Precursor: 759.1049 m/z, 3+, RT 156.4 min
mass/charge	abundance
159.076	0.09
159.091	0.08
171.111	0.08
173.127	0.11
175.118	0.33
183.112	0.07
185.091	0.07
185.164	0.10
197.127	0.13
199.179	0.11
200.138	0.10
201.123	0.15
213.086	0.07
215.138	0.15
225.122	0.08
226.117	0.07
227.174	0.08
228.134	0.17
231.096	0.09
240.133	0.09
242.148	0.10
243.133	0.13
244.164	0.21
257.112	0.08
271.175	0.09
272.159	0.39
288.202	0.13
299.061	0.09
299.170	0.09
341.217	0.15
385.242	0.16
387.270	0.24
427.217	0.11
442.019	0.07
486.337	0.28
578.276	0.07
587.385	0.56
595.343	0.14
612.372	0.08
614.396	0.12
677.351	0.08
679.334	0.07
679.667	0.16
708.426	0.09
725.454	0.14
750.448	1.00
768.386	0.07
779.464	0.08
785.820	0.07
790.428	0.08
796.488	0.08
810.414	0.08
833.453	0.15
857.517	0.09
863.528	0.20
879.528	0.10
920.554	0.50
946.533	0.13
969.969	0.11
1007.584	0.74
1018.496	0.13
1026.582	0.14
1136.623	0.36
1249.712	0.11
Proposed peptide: TGIILNLATELESGLYTVVLR
Match probability: 0.99
Also possible: -
Modified residues: none
Calculated monoisotopic mass: 2274.2835 Da
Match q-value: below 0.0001
Protein: Cadherin-1 (CDH1, A0A0E3DBY0)
Order not shown by the fragments: T1-G2, L5-N6, T9-E10
Fragment matches: 750.448 [y_6], 1007.584 [y_9], 587.385 [y_5], 920.554 [y_8], 272.159 [b_3], 1136.623 [y_10], 175.118 [y_1], 486.337 [y_4], 387.270 [y_3], 244.164 [a_3], 863.528 [y_7], 228.134 [int. LN], 385.242 [b_4], 201.123 [int. TV], 215.138 [int. EL-CO], 341.217 [int. ILN], 1026.582 [b_10], 595.343 [b_6-NH3], 725.454 [b_7], 243.133 [int. EL], 288.202 [y_2], 199.179 [int. II-CO], 173.127 [int. TV-CO], 1249.712 [y_11], 879.528 [b_9-H2O], 200.138 [int. LN-CO], 159.076 [b_2], 271.175 [y_2-NH3], 708.426 [b_7-NH3], 231.096 [int. TE], 299.170 [int. NLA], 227.174 [int. II], 171.111 [int. GI], 796.488 [b_8], 779.464 [b_8-NH3], 225.122 [int. EL-H2O], 612.372 [b_6], 213.086 [int. TE-H2O], 183.112 [int. TV-H2O]

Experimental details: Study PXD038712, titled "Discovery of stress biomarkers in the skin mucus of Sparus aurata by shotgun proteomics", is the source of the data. Sample: Sparus aurata. Recorded for this sample: material: skin mucus; treatment: hypoxia. Cleavage enzyme: trypsin. The instrument in this experiment was Q Exactive.